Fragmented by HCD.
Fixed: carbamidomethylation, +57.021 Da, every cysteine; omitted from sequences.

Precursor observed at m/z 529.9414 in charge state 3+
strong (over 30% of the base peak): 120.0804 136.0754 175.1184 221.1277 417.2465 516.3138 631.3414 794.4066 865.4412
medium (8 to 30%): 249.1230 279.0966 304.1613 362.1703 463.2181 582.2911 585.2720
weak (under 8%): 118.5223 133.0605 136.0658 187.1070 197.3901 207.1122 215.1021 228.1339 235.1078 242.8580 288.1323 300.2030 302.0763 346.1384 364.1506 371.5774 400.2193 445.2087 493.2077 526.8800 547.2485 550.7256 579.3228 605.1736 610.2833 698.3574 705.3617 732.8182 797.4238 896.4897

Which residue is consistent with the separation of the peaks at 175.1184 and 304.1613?
Difference 129.0429, in line with glutamate (E) (residue mass 129.0426).

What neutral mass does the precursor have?
1586.802 Da, found by subtracting 1.00728 from the m/z and multiplying the difference by 3.

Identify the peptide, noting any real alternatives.
TFVDFIAYDVLER - fairly high, 95%

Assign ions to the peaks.
136.0754,immonium Y
631.3414,y5
516.3138,y4
794.4066,b7
865.4412,y7
417.2465,y3
175.1184,y1
120.0804,immonium F
221.1277,a2
249.1230,b2
463.2181,b4
362.1703,int(FVD)
304.1613,y2
279.0966,int(YD)
582.2911,a5
207.1122,int(AY-CO)
610.2833,b5
187.1070,int(VD-CO)
400.2193,y3-NH3
215.1021,int(VD)
705.3617,b6-H2O
445.2087,b4-H2O
235.1078,int(AY)